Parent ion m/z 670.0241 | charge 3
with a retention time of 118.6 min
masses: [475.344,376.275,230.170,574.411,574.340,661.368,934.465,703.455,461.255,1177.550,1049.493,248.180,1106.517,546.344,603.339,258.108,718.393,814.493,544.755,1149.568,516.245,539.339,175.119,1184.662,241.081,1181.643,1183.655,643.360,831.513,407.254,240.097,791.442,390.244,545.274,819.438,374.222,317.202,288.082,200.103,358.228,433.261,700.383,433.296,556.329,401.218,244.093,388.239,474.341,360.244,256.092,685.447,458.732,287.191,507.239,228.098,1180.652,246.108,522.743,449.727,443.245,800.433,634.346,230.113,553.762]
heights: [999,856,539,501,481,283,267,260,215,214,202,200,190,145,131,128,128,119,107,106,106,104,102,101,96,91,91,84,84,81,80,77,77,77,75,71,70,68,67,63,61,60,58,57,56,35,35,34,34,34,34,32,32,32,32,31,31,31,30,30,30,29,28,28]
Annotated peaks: [(475.344, "y2"), (376.275, "y1"), (230.170, "tag ion"), (574.411, "y3"), (574.340, "b4"), (661.368, "b5"), (934.465, "b8"), (703.455, "y4"), (461.255, "b3"), (1177.550, "b11"), (1049.493, "b9"), (1106.517, "b10"), (546.344, "a4"), (258.108, "internal QE"), (718.393, "b6"), (814.493, "y5-NH3"), (643.360, "b5-H2O"), (831.513, "y5"), (407.254, "y5-H2O++"), (240.097, "internal QE-H2O"), (791.442, "a7"), (819.438, "b7"), (374.222, "b2"), (288.082, "internal DDG"), (200.103, "internal AQ"), (433.261, "a3"), (700.383, "b6-H2O"), (556.329, "b4-H2O"), (244.093, "internal DGA"), (685.447, "y4-H2O"), (287.191, "b1"), (228.098, "internal SGT-H2O"), (246.108, "internal SGT"), (443.245, "b3-H2O"), (230.113, "internal QE-CO")]
Interpretation: (+229.16)-GSSLSGTDDGAQEVVK(+229.16)
P(correct): 0.99
Modifications: a TMT 6/10/11-plex tag on the N-terminus and a TMT 6/10/11-plex tag on K16; Elemental formula: C78[13C]8H144N20[15N]2O32; Precursor mass error: -1.1 ppm; Explained intensity: 77%; Bonds covered: 15 of 15; Protein: Brefeldin A-inhibited guanine nucleotide-exchange protein 2 (ARFGEF2, Q9Y6D5); Residues: 275-290; Organism: Homo sapiens; Measured neutral mass: 2007.050 Da; Residues the ladder does not order: none

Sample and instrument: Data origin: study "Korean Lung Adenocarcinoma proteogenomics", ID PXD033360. Source organism: Homo sapiens. Recorded for this sample: material: lung tissue; clinical group: never-smoker lung adenocarcinoma without EGFR or ALK alteration; extract: tryptic peptides, high-pH reversed-phase fraction, global proteome; fraction: 21. The digest was prepared with trypsin. Setup: Q Exactive, HCD.